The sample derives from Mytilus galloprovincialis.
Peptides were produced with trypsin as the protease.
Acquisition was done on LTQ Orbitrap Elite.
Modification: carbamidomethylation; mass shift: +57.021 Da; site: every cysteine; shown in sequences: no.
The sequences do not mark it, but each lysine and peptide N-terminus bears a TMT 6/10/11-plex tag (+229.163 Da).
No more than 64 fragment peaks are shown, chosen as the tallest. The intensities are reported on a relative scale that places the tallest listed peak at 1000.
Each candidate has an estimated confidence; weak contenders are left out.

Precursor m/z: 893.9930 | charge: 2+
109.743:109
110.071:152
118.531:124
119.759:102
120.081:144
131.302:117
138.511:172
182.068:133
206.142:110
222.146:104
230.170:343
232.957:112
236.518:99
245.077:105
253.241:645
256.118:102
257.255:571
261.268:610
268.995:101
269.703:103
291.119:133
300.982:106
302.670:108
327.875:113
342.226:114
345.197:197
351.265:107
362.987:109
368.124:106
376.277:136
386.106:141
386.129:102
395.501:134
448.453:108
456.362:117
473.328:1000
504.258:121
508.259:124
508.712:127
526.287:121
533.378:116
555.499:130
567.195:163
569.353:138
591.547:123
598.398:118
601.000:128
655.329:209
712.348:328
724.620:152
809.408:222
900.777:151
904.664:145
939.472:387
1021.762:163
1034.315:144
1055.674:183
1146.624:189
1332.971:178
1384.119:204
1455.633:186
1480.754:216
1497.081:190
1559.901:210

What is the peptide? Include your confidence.
DYFGLNFIDPK
Confidence: very high, 99%

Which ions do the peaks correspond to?
y2 at 473.328; b6 at 939.472; tag ion at 230.170; b4 at 712.348; b3 at 655.329; b1 at 345.197; imm. F at 120.081; y1 at 376.277; b2 at 508.259